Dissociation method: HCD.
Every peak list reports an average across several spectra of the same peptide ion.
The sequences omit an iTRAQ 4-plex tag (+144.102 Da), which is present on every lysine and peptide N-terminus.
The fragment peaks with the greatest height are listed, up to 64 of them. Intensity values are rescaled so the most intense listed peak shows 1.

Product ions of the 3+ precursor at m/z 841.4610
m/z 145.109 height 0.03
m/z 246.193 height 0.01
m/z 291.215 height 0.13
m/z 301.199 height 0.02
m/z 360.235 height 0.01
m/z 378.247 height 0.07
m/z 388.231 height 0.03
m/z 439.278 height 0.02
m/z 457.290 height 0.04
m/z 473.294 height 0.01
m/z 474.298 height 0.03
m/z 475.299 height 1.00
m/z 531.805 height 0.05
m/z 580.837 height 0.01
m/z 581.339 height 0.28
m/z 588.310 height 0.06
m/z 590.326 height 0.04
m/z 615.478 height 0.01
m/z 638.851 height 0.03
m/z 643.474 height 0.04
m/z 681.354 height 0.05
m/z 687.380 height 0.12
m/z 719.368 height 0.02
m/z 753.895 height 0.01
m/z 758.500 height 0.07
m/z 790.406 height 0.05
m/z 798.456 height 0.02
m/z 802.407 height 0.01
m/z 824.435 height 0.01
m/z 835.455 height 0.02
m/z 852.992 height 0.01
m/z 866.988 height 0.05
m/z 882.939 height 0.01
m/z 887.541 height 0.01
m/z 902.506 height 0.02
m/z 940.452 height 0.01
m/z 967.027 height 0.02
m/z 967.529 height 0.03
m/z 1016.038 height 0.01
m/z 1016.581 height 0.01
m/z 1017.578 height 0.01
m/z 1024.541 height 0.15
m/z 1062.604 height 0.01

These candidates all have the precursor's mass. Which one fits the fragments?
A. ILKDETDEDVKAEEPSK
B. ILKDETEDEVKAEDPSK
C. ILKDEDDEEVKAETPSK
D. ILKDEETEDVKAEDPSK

ILKDEETEDVKAEDPSK, labeled D. The matched b and y ions number 9 for A, 19 for B, 10 for C and 22 for D.

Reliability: firm
Explained peaks:
| m/z | ion |
|---|---|
| 291.215 | y1 |
| 378.247 | y2 |
| 475.299 | y3 |
| 590.326 | y4 |
| 719.368 | y5 |
| 790.406 | y6 |
| 1062.604 | y7 |
| 531.805 | y7++ |
| 581.339 | y8++ |
| 638.851 | y9++ |
| 753.895 | y11++ |
| 882.939 | y13++ |
| 940.452 | y14++ |
| 643.474 | b3 |
| 758.500 | b4 |
| 887.541 | b5 |
| 1016.581 | b6 |
| 681.354 | b9++ |
| 866.988 | b11++ |
| 902.506 | b12++ |
| 967.027 | b13++ |
| 1024.541 | b14++ |
| 360.235 | y2-H2O |
| 457.290 | y3-H2O |
| 615.478 | a3 |
| 835.455 | prec-H2O+++ |
| 388.231 | internal KD |
| 588.310 | internal KAED |
| 145.109 | tag ion |
| 967.529 | b13++ isotope |